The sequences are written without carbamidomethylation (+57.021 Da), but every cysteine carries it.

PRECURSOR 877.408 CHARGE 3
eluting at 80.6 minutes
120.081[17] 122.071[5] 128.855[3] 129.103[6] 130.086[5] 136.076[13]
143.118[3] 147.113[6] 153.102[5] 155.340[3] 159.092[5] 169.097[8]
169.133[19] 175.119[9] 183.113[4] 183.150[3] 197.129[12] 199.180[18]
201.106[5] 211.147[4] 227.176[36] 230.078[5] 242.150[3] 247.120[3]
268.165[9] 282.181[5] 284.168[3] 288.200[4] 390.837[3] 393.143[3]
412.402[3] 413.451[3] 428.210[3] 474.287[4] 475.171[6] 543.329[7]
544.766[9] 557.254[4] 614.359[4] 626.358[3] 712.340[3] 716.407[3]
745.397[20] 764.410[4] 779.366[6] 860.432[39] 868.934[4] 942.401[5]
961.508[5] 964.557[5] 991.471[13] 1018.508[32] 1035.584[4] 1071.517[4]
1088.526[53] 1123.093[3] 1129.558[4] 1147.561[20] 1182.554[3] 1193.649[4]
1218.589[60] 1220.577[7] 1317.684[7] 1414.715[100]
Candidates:
#1 NDYSYWLSTPALMPMN(+0.98)MAPITGR | strong, 90%
Modified residues: deamidation on N16 | Monoisotopic mass: 2629.2015 Da | Intensity explained: 29% | Taxon: Homo sapiens | Order not shown by the fragments: N1-D2, S4-L7, S8-M13, P19-G22
Peak assignments:
136.076	imm. Y
159.092	imm. W
175.119	y1+
230.078	b2+
282.181	int PAL
393.143	b3+
475.171	int MPMN(+0.98)
543.329	y5+
544.766	y10++
614.359	y6+
745.397	y7+
860.432	y8+
942.401	b7+
991.471	y9+
1088.526	y10+

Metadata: Source organism: Homo sapiens. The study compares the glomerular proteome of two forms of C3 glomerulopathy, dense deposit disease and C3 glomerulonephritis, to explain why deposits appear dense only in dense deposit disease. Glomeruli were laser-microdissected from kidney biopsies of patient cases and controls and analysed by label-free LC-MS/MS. Sample details: material: laser-microdissected glomeruli (FFPE kidney biopsy). Enzyme: trypsin.